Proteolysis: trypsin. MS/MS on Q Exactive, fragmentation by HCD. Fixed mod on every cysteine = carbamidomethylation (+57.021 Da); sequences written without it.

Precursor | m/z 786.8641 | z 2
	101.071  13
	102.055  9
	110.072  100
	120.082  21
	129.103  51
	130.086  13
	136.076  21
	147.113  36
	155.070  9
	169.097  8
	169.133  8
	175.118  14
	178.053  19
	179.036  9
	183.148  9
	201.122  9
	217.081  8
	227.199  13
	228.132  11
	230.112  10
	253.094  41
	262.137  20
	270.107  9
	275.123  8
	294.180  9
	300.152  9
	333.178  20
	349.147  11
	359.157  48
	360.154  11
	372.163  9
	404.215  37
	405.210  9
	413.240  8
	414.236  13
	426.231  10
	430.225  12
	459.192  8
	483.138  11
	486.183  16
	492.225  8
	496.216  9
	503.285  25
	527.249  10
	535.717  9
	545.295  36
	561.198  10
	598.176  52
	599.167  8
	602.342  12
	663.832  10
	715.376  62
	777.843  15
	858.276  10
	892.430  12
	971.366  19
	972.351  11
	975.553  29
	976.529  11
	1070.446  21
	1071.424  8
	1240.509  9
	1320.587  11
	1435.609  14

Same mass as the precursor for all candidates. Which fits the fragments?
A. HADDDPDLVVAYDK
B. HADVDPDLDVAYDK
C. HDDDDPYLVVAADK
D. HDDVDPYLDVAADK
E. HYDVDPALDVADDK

Option C. Matched ions (b and y): 2 for A, 2 for B, 15 for C, 8 for D and 2 for E.

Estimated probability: 0.99
Labelled peaks:
110.072  H immonium
129.103  y1-H2O
130.086  y1-NH3
136.076  Y immonium
147.113  y1
253.094  b2
262.137  y2
333.178  y3
404.215  y4
483.138  b4
486.183  b8++
503.285  y5
535.717  b9++
598.176  b5
602.342  y6
777.843  precursor-H2O++
858.276  b7
971.366  b8
975.553  y9
1070.446  b9